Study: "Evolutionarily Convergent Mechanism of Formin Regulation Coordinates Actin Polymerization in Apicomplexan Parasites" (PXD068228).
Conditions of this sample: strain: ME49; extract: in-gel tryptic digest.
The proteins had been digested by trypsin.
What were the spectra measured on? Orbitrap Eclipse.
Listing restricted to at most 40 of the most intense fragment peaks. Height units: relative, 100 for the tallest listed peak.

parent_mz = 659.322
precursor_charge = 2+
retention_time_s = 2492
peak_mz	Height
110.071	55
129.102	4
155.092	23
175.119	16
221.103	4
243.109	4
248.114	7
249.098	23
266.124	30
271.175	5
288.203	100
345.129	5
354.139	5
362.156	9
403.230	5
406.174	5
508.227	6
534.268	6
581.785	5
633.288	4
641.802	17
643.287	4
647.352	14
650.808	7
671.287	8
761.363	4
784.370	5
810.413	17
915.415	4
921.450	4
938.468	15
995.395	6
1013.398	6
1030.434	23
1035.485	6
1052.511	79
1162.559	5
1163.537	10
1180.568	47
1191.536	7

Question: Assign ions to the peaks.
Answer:
imm(H): 110.071
y1: 175.119
QN internal: 243.109
b2-H2O: 248.114
b2-NH3: 249.098
b2: 266.124
y2-NH3: 271.175
y2: 288.203
b3-H2O: 362.156
y3: 403.230
NQY internal: 406.174
b4: 508.227
y4: 534.268
y9-H2O²⁺: 581.785
y5: 647.352
parent-NH3²⁺: 650.808
b5: 671.287
b6: 784.370
y6: 810.413
b7: 915.415
y7-NH3: 921.450
y7: 938.468
b8-NH3: 1013.398
b8: 1030.434
y8-NH3: 1035.485
y8: 1052.511
y9-H2O: 1162.559
y9-NH3: 1163.537
y9: 1180.568

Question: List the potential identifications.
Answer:
#1 HQNQYLMDLR (confidence 99%)

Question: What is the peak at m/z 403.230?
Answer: m/z: 403.230 | Ion: y3 | Description: the last 3 residues (DLR), charge 1+